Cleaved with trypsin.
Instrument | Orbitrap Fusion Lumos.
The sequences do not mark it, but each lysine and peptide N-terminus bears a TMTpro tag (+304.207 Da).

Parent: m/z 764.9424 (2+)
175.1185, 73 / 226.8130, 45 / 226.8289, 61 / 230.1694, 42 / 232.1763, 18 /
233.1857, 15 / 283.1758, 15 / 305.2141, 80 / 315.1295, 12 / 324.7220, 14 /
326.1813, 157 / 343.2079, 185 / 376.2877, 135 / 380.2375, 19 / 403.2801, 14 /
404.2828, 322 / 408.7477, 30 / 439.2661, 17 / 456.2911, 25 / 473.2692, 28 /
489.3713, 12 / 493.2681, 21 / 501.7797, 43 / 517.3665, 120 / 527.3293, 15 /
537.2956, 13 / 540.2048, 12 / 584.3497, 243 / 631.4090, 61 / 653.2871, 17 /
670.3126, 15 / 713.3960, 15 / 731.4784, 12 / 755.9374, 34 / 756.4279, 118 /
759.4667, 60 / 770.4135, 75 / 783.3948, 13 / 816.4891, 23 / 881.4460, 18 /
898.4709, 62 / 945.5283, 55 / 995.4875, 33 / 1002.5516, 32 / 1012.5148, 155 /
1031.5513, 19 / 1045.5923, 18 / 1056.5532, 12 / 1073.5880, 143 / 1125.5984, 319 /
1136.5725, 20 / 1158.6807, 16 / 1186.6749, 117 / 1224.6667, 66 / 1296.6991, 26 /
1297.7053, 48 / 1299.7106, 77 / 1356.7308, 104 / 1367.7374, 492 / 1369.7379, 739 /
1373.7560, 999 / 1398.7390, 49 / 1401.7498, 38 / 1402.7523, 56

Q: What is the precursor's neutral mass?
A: M = (m/z − 1.00728) × 2 = 1527.870 Da.

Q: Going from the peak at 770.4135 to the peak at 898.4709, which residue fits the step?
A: Difference 128.0574, in line with glutamine (Q) (residue mass 128.0586).

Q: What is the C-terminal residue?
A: Arginine, R.

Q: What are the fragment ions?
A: 175.1185 (y1 +R), 343.2079 (y3 +PA), 456.2911 (y4 +I), 527.3293 (y5 +A), 584.3497 (y6 +G), 713.3960 (y7 +E), 770.4135 (y8 +G), 898.4709 (y9 +Q), 1012.5148 (y10 +N), 1125.5984 (y11 +I), 404.2828 (b1 +V), 517.3665 (b2 +I), 631.4090 (b3 +N), 759.4667 (b4 +Q), 816.4891 (b5 +G), 945.5283 (b6 +E), 1002.5516 (b7 +G), 1073.5880 (b8 +A), 1186.6749 (b9 +I), 326.1813 (y3-17), 439.2661 (y4-17), 881.4460 (y9-17), 995.4875 (y10-17), 1056.5532 (b8-17), 376.2877 (a1), 489.3713 (a2), 1045.5923 (a8), 1158.6807 (a9), 755.9374 (p-18^2+), 756.4279 (p-17^2+), 315.1295 (QGE internal), 305.2141 (intact tag)

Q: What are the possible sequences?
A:
1. VINQGEGAIPAR	high, 99%

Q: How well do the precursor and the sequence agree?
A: From the calculated m/z, 764.9420, an error of +0.6 ppm follows.

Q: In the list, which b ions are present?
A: b1, b2, b3, b4, b5, b6, b7, b8 and b9.

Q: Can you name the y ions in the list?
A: y1, y3, y4, y5, y6, y7, y8, y9, y10 and y11.